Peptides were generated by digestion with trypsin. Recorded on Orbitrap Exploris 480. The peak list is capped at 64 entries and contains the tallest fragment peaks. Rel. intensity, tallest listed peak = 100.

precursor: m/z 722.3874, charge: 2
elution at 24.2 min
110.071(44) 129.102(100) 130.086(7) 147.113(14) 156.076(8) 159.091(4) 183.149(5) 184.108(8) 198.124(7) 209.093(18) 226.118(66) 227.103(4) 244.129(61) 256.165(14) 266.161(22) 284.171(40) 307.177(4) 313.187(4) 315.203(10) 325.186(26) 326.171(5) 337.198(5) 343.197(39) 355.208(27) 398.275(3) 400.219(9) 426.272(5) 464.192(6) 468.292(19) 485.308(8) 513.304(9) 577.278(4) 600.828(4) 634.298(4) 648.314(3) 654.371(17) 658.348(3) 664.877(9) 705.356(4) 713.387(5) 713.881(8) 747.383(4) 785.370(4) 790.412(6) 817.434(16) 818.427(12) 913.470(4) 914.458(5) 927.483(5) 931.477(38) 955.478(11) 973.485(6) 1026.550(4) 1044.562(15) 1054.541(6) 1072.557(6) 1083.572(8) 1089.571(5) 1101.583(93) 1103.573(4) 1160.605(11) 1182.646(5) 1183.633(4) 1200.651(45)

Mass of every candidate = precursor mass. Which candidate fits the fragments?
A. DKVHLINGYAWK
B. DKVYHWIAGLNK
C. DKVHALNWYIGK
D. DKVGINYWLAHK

Answer: D
Matched fragment ions of the b and y series: 7 for A, 8 for B, 7 for C and 19 for D.

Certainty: 99%
Peak labels: H immonium (110.071); y1-H2O (129.102); y1-NH3 (130.086); y1 (147.113); W immonium (159.091); b2-H2O (226.118); b2-NH3 (227.103); b2 (244.129); y2-H2O (266.161); y2 (284.171); a3 (315.203); b3-H2O (325.186); b3-NH3 (326.171); y3-H2O (337.198); b3 (343.197); y3 (355.208); int KVGI (398.275); b4 (400.219); int NYW (464.192); y4 (468.292); a5 (485.308); b5 (513.304); int INYW (577.278); y10^2 (600.828); y5 (654.371); y11^2 (664.877); prec-H2O^2 (713.387); prec-NH3^2 (713.881); b7 (790.412); y6 (817.434); y7-NH3 (914.458); y7 (931.477); y8 (1044.562); b9 (1089.571); y9 (1101.583); b10 (1160.605); y10-NH3 (1183.633); y10 (1200.651)